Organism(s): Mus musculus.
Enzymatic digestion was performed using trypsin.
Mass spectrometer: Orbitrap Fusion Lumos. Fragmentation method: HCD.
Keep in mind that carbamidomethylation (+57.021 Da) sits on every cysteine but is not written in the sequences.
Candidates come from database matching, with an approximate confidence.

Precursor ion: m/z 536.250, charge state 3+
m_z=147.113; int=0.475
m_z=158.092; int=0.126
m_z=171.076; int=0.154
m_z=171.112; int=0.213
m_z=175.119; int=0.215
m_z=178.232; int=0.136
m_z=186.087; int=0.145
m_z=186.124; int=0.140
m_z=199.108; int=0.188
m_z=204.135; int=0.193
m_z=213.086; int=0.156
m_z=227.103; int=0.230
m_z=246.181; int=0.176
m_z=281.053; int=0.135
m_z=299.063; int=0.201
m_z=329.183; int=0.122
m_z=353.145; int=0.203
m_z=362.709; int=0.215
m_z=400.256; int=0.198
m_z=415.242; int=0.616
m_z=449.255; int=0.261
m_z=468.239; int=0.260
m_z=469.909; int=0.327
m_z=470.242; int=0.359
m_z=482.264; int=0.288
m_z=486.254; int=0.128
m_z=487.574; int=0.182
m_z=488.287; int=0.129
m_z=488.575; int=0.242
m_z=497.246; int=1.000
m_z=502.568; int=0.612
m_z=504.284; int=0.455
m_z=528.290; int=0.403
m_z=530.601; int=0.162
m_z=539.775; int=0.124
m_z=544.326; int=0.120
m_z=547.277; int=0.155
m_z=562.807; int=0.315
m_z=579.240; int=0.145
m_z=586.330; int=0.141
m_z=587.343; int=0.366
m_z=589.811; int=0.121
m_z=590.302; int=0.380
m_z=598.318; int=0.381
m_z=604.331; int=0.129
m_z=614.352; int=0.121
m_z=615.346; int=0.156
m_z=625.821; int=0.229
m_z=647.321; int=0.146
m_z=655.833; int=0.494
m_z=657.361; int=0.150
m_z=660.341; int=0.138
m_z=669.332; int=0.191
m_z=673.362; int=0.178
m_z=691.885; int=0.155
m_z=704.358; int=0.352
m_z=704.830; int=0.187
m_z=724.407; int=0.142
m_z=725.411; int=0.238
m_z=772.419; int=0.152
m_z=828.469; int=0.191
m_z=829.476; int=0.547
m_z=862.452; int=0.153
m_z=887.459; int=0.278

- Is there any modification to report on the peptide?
  The answer is yes: phosphorylation on S5.

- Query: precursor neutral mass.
  M = (m/z − 1.00728) × 3 = 1605.728 Da.

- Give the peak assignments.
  {"y1": 147.113, "y5": 604.331, "y7": 829.476, "y7^2+": 415.242, "y9^2+": 528.290, "y13^3+": 502.568, "b2": 199.108, "y10-H3PO4^2+": 562.807, "y11-H3PO4^2+": 598.318, "y12-H3PO4^2+": 655.833, "y13-H3PO4^2+": 704.358, "a2": 171.112}

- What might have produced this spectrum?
  TPDAS(ph)PEPKDQTLK
Estimated confidence: confident